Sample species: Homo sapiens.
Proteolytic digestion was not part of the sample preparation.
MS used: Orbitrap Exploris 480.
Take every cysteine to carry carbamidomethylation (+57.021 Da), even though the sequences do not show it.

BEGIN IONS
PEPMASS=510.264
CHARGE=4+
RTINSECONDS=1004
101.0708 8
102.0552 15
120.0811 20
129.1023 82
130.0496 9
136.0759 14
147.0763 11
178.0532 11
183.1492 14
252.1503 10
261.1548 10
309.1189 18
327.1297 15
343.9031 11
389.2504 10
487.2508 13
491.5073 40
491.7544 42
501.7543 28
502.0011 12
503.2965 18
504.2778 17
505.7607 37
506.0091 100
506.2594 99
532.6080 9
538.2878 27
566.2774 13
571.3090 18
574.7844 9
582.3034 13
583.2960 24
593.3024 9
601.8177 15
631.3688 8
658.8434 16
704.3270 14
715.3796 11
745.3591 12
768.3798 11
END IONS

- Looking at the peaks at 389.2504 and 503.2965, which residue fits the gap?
  The gap comes to 114.0461. The residue that fits is asparagine (N), residue mass 114.0429.

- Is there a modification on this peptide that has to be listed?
  Yes, list cyclisation to pyroglutamate on the N-terminus.

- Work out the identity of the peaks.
  y3+ +GKG (261.1548), y4+ +K (389.2504), y5+ +N (503.2965), y5++ (252.1503), y10++ (583.2960), y13+++ +RYK (538.2878), y14+++ +V (571.3090), b3+ +[-17.0265]-QSQ (327.1297), b5+ +VR (582.3034), b6+ +Y (745.3591), b8++ +KE (501.7543), b9++ +E (566.2774), b11++ +FE (704.3270), b12++ +K (768.3798), b14+++ +NK (593.3024), y10-NH3++ (574.7844), b3-H2O+ (309.1189), prec-H2O++++ (505.7607), prec-NH3++++ (506.0091), imm. Q (101.0708), imm. E (102.0552), imm. F (120.0811), imm. Y (136.0759), prec-NH3++++ M+1 (506.2594)

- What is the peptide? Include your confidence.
  #1 [-17.0265]-QSQVRYKEEFEKNKGKG | 99%